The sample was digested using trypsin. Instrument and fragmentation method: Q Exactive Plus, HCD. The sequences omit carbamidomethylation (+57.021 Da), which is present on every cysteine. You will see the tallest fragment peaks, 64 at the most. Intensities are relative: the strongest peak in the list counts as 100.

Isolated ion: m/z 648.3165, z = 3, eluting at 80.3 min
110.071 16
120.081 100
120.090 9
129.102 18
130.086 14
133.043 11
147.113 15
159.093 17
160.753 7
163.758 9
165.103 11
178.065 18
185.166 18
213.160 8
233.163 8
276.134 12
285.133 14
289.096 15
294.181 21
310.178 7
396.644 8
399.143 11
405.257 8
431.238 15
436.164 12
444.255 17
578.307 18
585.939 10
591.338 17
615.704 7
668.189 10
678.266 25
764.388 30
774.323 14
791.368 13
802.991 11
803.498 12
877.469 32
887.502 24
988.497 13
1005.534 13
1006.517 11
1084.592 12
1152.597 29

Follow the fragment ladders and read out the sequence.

The uncharged mass of the precursor at m/z 648.3165 (3+) is 1941.928 Da.

Starting from water plus a proton (19.018), the y series reads from the C-terminus:
y1 147.113: +128.095 = K
y2 294.181: +147.068 = F
y3 431.238: +137.057 = H
y4 578.307: +147.069 = F
y5 764.388: +186.081 = W
y6 877.469: +113.081 = L/I
y7 1005.534: +128.065 = Q
y8 1152.597: +147.063 = F
From the final y ion to the full peptide (MH+): 790.34 = a stretch of undetermined residues

Start at 1.007 (a proton) and follow the b series from the N-terminus:
b2 289.096: +288.089 = possibly C(+57.02) + Q (order not shown)
b3 436.164: +147.068 = F
b? 678.266: +242.102 = possibly N + Q (order not shown)

Given the precursor mass, the b ion at 678.266 and the y ion at 1152.597 break bonds that are 113.08 apart: L/I

What the steps support is <288.089>F<242.102>LFQLWFHFK; they leave the rest open. I and L are not distinguished.

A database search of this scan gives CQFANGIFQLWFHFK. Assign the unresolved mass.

288.089 = C(cam)Q (calculated 288.089)
242.102 = ANG (calculated 242.102)
Its calculated mass is 1941.935 Da, and the precursor gives 1941.928.

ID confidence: 99%
Peak labels: 110.071 is immonium H, 120.081 is immonium F, 129.102 is y1-H2O, 130.086 is y1-NH3, 133.043 is a1, 147.113 is y1, 159.093 is immonium W, 276.134 is internal-QF, 285.133 is internal-FH, 289.096 is b2, 294.181 is y2, 431.238 is y3, 436.164 is b3, 578.307 is y4, 678.266 is b6, 764.388 is y5, 774.323 is b7-NH3, 877.469 is y6, 988.497 is y7-NH3, 1005.534 is y7, 1152.597 is y8